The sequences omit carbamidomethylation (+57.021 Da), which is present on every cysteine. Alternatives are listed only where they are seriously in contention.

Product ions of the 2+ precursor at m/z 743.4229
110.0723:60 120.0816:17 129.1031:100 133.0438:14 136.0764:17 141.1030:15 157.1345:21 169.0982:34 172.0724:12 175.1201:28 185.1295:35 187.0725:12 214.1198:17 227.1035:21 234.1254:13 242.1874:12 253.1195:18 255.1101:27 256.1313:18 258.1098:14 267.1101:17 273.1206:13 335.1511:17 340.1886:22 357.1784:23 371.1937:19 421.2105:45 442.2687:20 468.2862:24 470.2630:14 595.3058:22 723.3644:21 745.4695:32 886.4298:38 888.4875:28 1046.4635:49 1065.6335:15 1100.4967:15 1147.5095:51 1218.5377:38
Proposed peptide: IAEGVKPEIKPASF [fairly confident, 85%]; else something unlisted [doubtful, 15%]
Modifications: none; Theoretical neutral mass: 1484.8239 Da; Precursor error: +5.0 ppm; Explained intensity: 32%; Bonds covered: 6 of 13; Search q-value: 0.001; Specificity: one end was not made by the enzyme
Fragment annotation: y2 at 253.12, y4 at 421.21, y8 at 888.49, b2 at 185.13, b4 at 371.19, b5 at 470.26, b10 at 1065.63, a2 at 157.13, a5 at 442.27, int. PAS at 256.13, int. AEG at 258.11, int. PEI at 340.19, int. AEGV at 357.18, int. KPEI at 468.29, imm. F at 120.08

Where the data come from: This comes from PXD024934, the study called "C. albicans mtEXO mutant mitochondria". The specimen is from Candida albicans. Conditions of this sample: material: isolated mitochondria; extract: FASP trypsin digest. The proteins had been digested by trypsin. Instrument = LTQ Orbitrap Elite; fragmentation = HCD.